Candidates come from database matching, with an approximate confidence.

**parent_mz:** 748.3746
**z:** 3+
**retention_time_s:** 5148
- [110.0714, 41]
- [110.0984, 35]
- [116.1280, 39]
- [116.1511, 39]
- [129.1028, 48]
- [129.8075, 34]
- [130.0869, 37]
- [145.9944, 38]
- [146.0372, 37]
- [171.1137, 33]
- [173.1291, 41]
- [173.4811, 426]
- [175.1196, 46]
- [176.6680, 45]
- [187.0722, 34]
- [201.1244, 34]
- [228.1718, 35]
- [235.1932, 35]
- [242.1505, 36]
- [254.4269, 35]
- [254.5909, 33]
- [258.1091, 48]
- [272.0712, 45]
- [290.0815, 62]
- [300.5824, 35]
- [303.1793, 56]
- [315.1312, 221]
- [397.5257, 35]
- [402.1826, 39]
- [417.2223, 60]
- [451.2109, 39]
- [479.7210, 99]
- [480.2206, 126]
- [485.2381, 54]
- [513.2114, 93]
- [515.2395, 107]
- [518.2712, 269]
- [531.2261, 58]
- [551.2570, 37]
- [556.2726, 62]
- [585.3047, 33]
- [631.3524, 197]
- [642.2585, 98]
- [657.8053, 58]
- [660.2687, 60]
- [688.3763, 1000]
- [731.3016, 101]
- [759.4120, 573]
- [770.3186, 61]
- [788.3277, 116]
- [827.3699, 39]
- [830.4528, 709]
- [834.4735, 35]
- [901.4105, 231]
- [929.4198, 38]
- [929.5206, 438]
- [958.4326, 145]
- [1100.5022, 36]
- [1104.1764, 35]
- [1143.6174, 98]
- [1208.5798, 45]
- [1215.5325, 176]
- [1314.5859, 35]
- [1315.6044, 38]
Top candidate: EC(+57.02)LQEAGIGAADVVAAGITNQR
Assignment confidence: very strong
PTMs: carbamidomethylation on C2; Molecular formula: C92H155N29O34S; Backbone bonds with an ion: 18 of 21; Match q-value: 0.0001; Species: Nitratidesulfovibrio vulgaris; Order taken from the database: E1-C2, L3-Q4
Fragment annotation: int GI (171.1137), y(1)+ (175.1196), int AD (187.0722), int LQ (242.1505), int QE (258.1091), b(2)-H2O+ (272.0712), b(2)+ (290.0815), y(2)+ (303.1793), int GAAD (315.1312), int C(+57.02)LQ (402.1826), y(3)+ (417.2223), b(4)-H2O+ (513.2114), y(4)+ (518.2712), b(4)+ (531.2261), y(5)+ (631.3524), b(5)-H2O+ (642.2585), b(5)+ (660.2687), y(6)+ (688.3763), b(6)+ (731.3016), y(7)+ (759.4120), b(7)-H2O+ (770.3186), b(7)+ (788.3277), y(8)+ (830.4528), b(8)+ (901.4105), y(9)+ (929.5206), b(9)+ (958.4326), b(11)+ (1100.5022), y(11)+ (1143.6174), b(12)+ (1215.5325)

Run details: Sampled organism(s): Nitratidesulfovibrio vulgaris str. Hildenborough. Recorded for this sample: strain: Hildenborough DSM 644; material: whole cell pellet; treatment: no sulfamethoxazole; dose: 0 µM; medium: hydrogen, acetate, sulfate; time: day 31, late stationary phase; extract: tryptic digest of crude extract. Enzymatic digestion was performed using trypsin. The spectra come from Orbitrap Fusion, and fragmentation was by HCD.